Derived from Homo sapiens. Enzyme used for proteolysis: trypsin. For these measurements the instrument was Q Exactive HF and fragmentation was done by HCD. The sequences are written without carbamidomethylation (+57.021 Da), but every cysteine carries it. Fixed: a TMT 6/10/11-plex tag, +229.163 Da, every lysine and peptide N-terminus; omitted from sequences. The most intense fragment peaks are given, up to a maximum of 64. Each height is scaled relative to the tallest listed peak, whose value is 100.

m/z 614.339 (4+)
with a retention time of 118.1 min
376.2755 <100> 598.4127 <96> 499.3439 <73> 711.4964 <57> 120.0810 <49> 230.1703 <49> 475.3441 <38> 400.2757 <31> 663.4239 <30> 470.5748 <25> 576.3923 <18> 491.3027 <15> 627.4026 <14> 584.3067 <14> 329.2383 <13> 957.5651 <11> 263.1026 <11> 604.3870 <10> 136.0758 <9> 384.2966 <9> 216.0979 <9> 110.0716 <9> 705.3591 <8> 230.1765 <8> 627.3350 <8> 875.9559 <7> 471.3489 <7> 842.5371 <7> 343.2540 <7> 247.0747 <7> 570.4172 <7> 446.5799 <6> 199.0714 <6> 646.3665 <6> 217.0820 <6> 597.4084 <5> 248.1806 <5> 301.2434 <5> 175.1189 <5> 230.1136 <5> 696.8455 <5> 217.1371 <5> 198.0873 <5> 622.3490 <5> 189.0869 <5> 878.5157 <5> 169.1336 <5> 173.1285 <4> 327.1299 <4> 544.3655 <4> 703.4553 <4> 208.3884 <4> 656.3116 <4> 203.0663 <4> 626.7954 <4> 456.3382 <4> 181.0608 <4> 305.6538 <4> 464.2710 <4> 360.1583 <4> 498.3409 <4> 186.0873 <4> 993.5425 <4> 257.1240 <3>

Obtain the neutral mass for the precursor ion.
2453.327 Da, found by subtracting 1.00728 from the m/z and multiplying the difference by 4.

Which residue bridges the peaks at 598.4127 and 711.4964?
Observed difference: 113.0837. Matching residue: leucine or isoleucine (L/I). Residue mass: 113.0841.

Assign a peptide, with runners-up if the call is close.
VAVVLMDTQGAFDSQSTVK
Match confidence: 99%

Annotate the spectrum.
376.2755 y1 | 475.3441 y2 | 576.3923 y3 | 663.4239 y4 | 878.5157 y6 | 993.5425 y7 | 329.2383 b1 | 400.2757 b2 | 499.3439 b3 | 598.4127 b4 | 711.4964 b5 | 842.5371 b6 | 957.5651 b7 | 301.2434 a1 | 471.3489 a3 | 570.4172 a4 | 186.0873 int. QG | 189.0869 int. ST | 198.0873 int. SQ-H2O | 199.0714 int. DT-H2O | 203.0663 int. DS | 216.0979 int. SQ | 217.0820 int. DT | 230.1136 int. TQ | 247.0747 int. MD | 257.1240 int. QGA | 263.1026 int. FD | 360.1583 int. LMD | 120.0810 immonium F | 230.1703 whole tag

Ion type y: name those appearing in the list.
y1, y2, y3, y4, y6 and y7.

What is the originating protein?
Atlastin-3 (ATL3, Q6DD88), residues 136 to 154.

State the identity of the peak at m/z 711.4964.
The peak at m/z 711.4964 is the ion b5, which here means the first 5 residues (VAVVL), charge 1+.

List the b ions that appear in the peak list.
b1, b2, b3, b4, b5, b6 and b7.